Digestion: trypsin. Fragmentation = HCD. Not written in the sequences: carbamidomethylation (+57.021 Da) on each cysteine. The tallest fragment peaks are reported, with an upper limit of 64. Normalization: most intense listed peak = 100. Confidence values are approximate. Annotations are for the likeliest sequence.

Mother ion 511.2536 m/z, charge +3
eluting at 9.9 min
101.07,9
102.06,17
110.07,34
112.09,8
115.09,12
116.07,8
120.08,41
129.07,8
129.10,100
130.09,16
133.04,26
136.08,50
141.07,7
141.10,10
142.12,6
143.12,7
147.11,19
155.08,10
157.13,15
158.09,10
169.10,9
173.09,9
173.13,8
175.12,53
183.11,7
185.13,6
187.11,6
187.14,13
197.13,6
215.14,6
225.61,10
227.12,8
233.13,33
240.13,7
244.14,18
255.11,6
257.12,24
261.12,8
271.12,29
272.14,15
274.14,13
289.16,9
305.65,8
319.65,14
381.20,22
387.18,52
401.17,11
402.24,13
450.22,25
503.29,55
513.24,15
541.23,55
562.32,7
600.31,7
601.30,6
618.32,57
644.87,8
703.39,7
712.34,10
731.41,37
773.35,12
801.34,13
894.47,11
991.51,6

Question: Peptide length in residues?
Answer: Its length is 12 residues.

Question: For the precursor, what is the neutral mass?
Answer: With 1.00728 as the proton mass, (m/z − 1.00728) × 3 = 1530.739 Da.

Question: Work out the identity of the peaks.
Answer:
175.12 → y1
289.16 → y2
503.29 → y4
618.32 → y5
731.41 → y6
894.47 → y7
991.51 → y8
244.14 → b2
381.20 → b3
541.23 → b4
271.12 → b4²⁺
319.65 → b5²⁺
801.34 → b6
401.17 → b6²⁺
158.09 → y1-NH3
272.14 → y2-NH3
600.31 → y5-H2O
601.30 → y5-NH3
227.12 → b2-NH3
513.24 → a4
773.35 → a6
187.14 → int(TI-CO)
197.13 → int(TI-H2O)
215.14 → int(TI)
233.13 → int(PY-CO)
261.12 → int(PY)
110.07 → imm H
112.09 → imm R-NH3
133.04 → imm C(cam)
136.08 → imm Y

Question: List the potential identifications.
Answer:
1) SRHCPYLDTINR: 0.99

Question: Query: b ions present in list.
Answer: b2, b3, b4, b5 and b6.

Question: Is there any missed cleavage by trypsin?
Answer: The enzyme failed to cut after R2, giving a count of 1.

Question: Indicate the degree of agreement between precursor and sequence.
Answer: m/z (calc) = 511.2527; error = +1.8 ppm.